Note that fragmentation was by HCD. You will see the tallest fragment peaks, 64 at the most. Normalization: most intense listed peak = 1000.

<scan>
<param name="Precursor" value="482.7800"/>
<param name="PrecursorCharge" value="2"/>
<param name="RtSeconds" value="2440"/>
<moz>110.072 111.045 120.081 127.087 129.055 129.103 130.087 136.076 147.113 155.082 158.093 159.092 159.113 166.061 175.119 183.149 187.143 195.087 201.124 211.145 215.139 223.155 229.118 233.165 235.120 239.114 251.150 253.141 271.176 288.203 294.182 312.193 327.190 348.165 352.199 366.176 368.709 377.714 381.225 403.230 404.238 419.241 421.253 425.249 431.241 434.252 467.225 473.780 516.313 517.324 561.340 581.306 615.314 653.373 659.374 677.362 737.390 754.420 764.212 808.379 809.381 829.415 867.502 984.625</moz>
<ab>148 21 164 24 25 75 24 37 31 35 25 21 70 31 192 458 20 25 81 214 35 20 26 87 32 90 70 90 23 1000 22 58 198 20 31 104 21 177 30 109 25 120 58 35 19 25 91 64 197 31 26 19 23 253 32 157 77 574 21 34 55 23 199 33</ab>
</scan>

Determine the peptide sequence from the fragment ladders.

A precursor at m/z 482.7800 with charge 2+ means a neutral mass of 963.545 Da.

y ladder, read from the C-terminal end, beginning with water plus a proton (19.018):
y1 175.119: +156.101 = R
y2 288.203: +113.084 = L/I
y3 403.230: +115.027 = D
y4 516.313: +113.083 = L/I
y5 653.373: +137.060 = H
y6 754.420: +101.047 = T
y7 867.502: +113.082 = L/I
Last y ion to whole peptide (MH+): 97.05 = P

Reading the b ions from the N-terminus, with a proton (1.007) as the start:
b2 211.145: +210.138 = possibly L/I + P
b3 312.193: +101.048 = T
b ion 677.362: +365.169 = an unassigned stretch
From the last b ion to the whole peptide (MH+ - H2O): 269.18 = possibly L/I + R

For the matched peptide, PLTHLDLR, the calculated mass is 963.550 Da. Caveat: nothing in these steps tells L from I.

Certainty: 0.95
Next best: PITHLDLR [0.05]
Assigned peaks for the leading candidate: y1+ = 175.119, y2+ = 288.203, y3+ = 403.230, y4+ = 516.313, y5+ = 653.373, y5++ = 327.190, y6+ = 754.420, y6++ = 377.714, y7+ = 867.502, y7++ = 434.252, b2+ = 211.145, b3+ = 312.193, b6+ = 677.362, y1-NH3+ = 158.093, y2-NH3+ = 271.176, y6-NH3+ = 737.390, y6-H2O++ = 368.709, y7-H2O++ = 425.249, b3-H2O+ = 294.182, b4-H2O+ = 431.241, a2+ = 183.149, precursor-H2O++ = 473.780, internal LT-CO = 187.143, internal LD-CO = 201.124, internal LT = 215.139, internal HL-CO = 223.155, internal LD = 229.118, internal TH = 239.114, internal HL = 251.150, internal LTH = 352.199, internal HLD = 366.176, internal THLD = 467.225, imm. H = 110.072